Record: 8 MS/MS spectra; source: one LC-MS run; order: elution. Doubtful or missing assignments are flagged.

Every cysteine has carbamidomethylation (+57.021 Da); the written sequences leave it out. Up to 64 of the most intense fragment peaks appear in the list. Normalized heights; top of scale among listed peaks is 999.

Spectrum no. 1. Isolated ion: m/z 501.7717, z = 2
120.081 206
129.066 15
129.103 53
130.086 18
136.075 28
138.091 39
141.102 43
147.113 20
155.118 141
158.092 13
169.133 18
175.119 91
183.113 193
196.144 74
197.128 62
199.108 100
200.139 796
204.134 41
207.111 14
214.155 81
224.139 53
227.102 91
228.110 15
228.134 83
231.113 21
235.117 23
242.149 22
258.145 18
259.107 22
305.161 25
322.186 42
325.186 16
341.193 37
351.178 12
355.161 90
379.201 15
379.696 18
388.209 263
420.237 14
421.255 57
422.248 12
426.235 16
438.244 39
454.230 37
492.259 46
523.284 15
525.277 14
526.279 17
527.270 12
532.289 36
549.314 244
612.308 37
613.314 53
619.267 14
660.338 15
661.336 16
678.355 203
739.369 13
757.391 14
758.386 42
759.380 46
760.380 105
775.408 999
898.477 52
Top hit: NLPEQVFR
Probability: 0.99
Other candidates: none close
Annotated peaks: imm. F at 120.081 | y1-NH3 at 158.092 | y1 at 175.119 | int PE-CO at 199.108 | a2 at 200.139 | int PE at 227.102 | b2 at 228.134 | y2-NH3 at 305.161 | y2 at 322.186 | b3 at 325.186 | int PEQ at 355.161 | y6-H2O 2+ at 379.201 | y6-NH3 2+ at 379.696 | y6 2+ at 388.209 | y3 at 421.255 | a4 at 426.235 | b4 at 454.230 | y4-NH3 at 532.289 | y4 at 549.314 | y5 at 678.355 | y6-H2O at 757.391 | y6-NH3 at 758.386 | y6 at 775.408

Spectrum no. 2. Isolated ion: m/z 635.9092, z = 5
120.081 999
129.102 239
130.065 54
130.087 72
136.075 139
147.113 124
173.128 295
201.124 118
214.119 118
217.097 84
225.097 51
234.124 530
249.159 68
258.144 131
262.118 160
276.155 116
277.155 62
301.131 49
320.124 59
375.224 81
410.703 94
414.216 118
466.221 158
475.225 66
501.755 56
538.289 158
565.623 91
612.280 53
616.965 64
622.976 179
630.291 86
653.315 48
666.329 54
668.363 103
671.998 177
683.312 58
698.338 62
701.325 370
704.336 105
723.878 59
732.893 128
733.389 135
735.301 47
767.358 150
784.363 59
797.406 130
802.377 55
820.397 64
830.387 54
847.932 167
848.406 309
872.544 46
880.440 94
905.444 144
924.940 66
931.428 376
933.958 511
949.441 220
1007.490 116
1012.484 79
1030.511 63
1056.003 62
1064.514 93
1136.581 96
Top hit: LYHSEAFTVNFGDTEEAKKQINDYVEK
Probability: 0.99
Other candidates: none close
Annotated peaks: imm. F at 120.081 | y1-H2O at 129.102 | y1-NH3 at 130.087 | imm. Y at 136.075 | y1 at 147.113 | int TV-CO at 173.128 | int TV at 201.124 | int VN at 214.119 | int HS at 225.097 | int NF-CO at 234.124 | a2 at 249.159 | y2-H2O at 258.144 | int NF at 262.118 | y2 at 276.155 | b2 at 277.155 | int YH at 301.131 | int FGD at 320.124 | y3 at 375.224 | b3 at 414.216 | b8-H2O 2+ at 466.221 | b8 2+ at 475.225 | y4 at 538.289 | y14 3+ at 565.623 | b5-H2O at 612.280 | y16 3+ at 622.976 | b5 at 630.291 | y5 at 653.315 | y11 2+ at 668.363 | y17 3+ at 671.998 | b6-H2O at 683.312 | b6 at 701.325 | y12-H2O 2+ at 723.878 | y12 2+ at 732.893 | y12 2+ isotope at 733.389 | y6 at 767.358 | y13 2+ at 797.406 | b7-H2O at 830.387 | y14 2+ at 847.932 | y7 at 880.440 | y15 2+ at 905.444 | b8-H2O at 931.428 | y16 2+ at 933.958 | b8 at 949.441 | y17 2+ at 1007.490 | b9-H2O at 1030.511 | y18-NH3 2+ at 1056.003 | y18 2+ at 1064.514 | y9 at 1136.581

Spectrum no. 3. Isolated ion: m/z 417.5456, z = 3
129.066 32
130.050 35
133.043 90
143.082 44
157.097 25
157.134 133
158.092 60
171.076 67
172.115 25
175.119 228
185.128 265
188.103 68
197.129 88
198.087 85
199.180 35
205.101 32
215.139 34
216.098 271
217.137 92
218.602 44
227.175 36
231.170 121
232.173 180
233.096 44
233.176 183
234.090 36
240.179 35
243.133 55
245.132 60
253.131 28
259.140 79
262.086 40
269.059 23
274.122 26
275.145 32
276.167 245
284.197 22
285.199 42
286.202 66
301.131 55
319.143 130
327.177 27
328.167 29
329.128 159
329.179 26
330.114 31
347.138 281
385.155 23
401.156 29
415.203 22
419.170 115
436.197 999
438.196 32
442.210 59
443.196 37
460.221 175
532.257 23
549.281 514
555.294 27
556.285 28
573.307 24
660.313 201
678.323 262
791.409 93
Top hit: NTMILEICTR
Probability: 0.99
Other candidates: none close
Annotated peaks: imm. C(cam) at 133.043 | y1-NH3 at 158.092 | y1 at 175.119 | a2 at 188.103 | b2-H2O at 198.087 | int IL-CO at 199.180 | int TM-CO at 205.101 | int LE-CO at 215.139 | b2 at 216.098 | int MI-CO at 217.137 | y3 2+ at 218.602 | int IL at 227.175 | int TM at 233.096 | int CT-CO at 234.090 | int LE at 243.133 | int MI at 245.132 | y2-NH3 at 259.140 | int CT at 262.086 | int IC at 274.122 | y4 2+ at 275.145 | y2 at 276.167 | a3 at 319.143 | b3-H2O at 329.128 | b3-NH3 at 330.114 | b3 at 347.138 | y3-NH3 at 419.170 | y3 at 436.197 | b4-H2O at 442.210 | b4-NH3 at 443.196 | b4 at 460.221 | y4-NH3 at 532.257 | y4 at 549.281 | b5-H2O at 555.294 | b5-NH3 at 556.285 | b5 at 573.307 | y5-H2O at 660.313 | y5 at 678.323 | y6 at 791.409

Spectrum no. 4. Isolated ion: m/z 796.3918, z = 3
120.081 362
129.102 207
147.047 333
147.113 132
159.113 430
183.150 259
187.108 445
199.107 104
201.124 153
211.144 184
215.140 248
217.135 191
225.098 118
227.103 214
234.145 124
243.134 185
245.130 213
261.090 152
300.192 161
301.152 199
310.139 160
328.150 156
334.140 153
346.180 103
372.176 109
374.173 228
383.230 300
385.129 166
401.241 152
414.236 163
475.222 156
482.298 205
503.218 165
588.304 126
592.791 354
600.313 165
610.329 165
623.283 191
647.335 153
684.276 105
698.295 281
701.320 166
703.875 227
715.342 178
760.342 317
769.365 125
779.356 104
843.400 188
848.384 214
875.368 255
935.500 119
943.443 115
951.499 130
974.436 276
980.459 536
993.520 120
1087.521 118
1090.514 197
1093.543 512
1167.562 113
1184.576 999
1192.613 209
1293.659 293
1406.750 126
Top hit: FPETLMEIEIPIVDHSTCQK
Probability: 0.99
Other candidates: none close
Annotated peaks: imm. F at 120.081 | y1-H2O at 129.102 | y1 at 147.113 | a2 at 217.135 | b2 at 245.130 | int PET-H2O at 310.139 | int PET at 328.150 | a3 at 346.180 | int EIE at 372.176 | b3 at 374.173 | b4 at 475.222 | int MEIE at 503.218 | b5 at 588.304 | y10 2+ at 592.791 | y5 at 623.283 | int PETLME at 701.320 | y6 at 760.342 | b7 at 848.384 | y7 at 875.368 | y8 at 974.436 | y9 at 1087.521 | b9 at 1090.514 | y10 at 1184.576

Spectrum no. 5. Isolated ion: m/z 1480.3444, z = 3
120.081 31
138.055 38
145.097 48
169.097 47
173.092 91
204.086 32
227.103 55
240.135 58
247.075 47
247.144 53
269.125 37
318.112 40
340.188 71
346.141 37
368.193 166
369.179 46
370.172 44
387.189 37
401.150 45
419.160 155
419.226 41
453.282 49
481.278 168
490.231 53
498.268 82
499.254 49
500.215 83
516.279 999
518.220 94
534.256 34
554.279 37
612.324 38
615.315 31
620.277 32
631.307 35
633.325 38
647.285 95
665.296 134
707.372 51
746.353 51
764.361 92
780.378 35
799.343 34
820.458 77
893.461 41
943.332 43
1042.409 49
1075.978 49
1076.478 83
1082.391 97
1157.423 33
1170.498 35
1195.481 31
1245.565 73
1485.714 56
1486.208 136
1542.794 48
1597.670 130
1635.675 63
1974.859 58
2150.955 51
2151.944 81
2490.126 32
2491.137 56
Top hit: unassigned

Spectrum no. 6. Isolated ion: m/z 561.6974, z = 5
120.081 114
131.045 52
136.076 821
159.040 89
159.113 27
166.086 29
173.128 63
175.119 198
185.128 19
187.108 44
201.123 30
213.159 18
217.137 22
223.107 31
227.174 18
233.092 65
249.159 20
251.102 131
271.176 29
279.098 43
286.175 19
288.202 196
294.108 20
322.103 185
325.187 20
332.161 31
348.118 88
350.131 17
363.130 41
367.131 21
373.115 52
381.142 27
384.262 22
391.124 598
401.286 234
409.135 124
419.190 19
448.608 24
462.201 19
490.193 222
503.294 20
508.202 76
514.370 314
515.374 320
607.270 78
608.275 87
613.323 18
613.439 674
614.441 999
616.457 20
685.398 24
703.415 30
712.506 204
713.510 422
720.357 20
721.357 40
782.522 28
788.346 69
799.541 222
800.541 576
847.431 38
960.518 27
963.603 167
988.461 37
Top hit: KNIFISPVSISMALAMLSLGTCGHTR
Probability: 0.60
Other candidates: none close
Annotated peaks: imm. F at 120.081 | y1 at 175.119 | b4 at 503.294 | b6-H2O at 685.398 | b6 at 703.415 | y7 at 788.346 | y9 at 988.461

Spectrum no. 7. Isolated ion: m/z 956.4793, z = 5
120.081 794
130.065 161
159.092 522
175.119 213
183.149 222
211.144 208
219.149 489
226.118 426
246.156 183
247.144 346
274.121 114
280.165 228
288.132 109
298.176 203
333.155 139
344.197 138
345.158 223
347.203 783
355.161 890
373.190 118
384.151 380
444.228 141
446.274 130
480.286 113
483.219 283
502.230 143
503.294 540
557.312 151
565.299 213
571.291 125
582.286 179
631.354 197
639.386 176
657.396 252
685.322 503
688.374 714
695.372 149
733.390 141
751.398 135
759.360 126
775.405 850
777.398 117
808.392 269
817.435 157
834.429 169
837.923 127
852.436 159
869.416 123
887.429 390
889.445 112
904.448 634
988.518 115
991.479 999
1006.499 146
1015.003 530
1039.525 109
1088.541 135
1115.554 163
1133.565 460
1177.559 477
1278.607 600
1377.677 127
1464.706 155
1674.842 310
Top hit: unassigned

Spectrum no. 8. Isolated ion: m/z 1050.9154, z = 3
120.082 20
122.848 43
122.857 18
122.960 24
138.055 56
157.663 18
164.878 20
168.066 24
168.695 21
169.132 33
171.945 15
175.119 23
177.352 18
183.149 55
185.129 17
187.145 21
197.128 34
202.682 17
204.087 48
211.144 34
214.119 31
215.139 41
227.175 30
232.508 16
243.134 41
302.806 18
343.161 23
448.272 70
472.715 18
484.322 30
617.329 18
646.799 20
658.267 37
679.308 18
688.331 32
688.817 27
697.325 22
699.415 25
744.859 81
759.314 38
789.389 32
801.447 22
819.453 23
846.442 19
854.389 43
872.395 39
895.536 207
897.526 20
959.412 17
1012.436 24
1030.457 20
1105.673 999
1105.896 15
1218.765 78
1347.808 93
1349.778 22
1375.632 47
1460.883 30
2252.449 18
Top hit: GGVEDEATLSAYVTIALLEIPLPVTNPIVR
Probability: 0.90
Other candidates: none close
Annotated peaks: int PV-CO at 169.132 | y1 at 175.119 | int IP-CO at 183.149 | int IA at 185.129 | int TL-CO at 187.145 | int PV at 197.128 | int IP at 211.144 | b3 at 214.119 | int TL at 215.139 | int LL at 227.175 | int LE at 243.134 | b4 at 343.161 | y8 2+ at 448.272 | y4 at 484.322 | b7 at 658.267 | y6 at 699.415 | b8 at 759.314 | b9-H2O at 854.389 | b9 at 872.395 | y8 at 895.536 | y10 at 1105.673 | y11 at 1218.765 | y12 at 1347.808 | b14-H2O at 1375.632 | y13 at 1460.883

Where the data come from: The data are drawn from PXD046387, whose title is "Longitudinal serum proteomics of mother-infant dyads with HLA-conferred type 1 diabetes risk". Sample organism: Homo sapiens. Serum proteomes were profiled longitudinally in mother-infant dyads with HLA-conferred type 1 diabetes susceptibility, where infants were weaned to extensively hydrolyzed or regular infant formula. Maternal samples were taken in pregnancy, at delivery and postpartum, and infant samples from cord blood onward, to study feeding effects, dyad correlations and perinatal and age-related changes. Recorded for this sample: material: serum; clinical group: HLA-conferred type 1 diabetes risk; time: time of delivery. Proteolysis: trypsin. Note that the data were acquired on Q Exactive HF with HCD fragmentation.